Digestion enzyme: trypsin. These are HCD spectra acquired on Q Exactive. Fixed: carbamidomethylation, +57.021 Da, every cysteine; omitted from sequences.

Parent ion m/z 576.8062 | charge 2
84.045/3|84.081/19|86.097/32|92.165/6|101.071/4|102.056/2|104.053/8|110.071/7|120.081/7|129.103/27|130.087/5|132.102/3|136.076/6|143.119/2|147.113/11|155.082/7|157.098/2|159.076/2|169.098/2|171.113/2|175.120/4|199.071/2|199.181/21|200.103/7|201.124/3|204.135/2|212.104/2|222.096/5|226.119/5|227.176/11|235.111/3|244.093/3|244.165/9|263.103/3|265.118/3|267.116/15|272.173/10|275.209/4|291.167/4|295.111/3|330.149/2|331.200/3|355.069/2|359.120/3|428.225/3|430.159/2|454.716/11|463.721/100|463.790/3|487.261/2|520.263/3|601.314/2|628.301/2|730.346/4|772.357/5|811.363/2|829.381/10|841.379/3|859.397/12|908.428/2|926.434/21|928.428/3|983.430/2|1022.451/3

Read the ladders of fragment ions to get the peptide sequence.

From precursor m/z 576.8062 and charge 2+, the neutral mass comes to 1151.598 Da.

y-ion ladder, read starting at the C-terminus, from H2O plus a proton (19.018):
y1 147.113: +128.095 = K
y2 204.135: +57.022 = G
y3 291.167: +87.032 = S
y4 428.225: +137.058 = H
y6 628.301: +200.076 = tentatively A + E, order unknown
y8 772.357: +144.056 = tentatively G + S, order unknown
y9 829.381: +57.024 = G
y10 926.434: +97.053 = P
Last y ion to MH+: 226.17 = maybe L/I + L/I

Partial sequence: <226.17>PG<144.056><200.076>HSGK.

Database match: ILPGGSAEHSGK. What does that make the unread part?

226.17: IL, 226.168 by calculation
144.056: GS, 144.053 by calculation
200.076: AE, 200.080 by calculation
The peptide's calculated mass is 1151.593 Da.

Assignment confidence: 0.99
Marked peaks:
- y1+, 147.113
- y2+, 204.135
- y3+, 291.167
- y4+, 428.225
- y6+, 628.301
- y8+, 772.357
- y9+, 829.381
- y10+, 926.434
- y10++, 463.721
- y11++, 520.263
- b2+, 227.176
- y1-H2O+, 129.103
- y1-NH3+, 130.087
- y9-H2O+, 811.363
- y10-H2O+, 908.428
- y10-H2O++, 454.716
- a2+, 199.181
- int PG, 155.082
- int SA, 159.076
- int PGG, 212.104
- immonium E-H2O, 84.045
- immonium K-NH3, 84.081
- immonium L/I, 86.097
- immonium E, 102.056
- immonium H, 110.071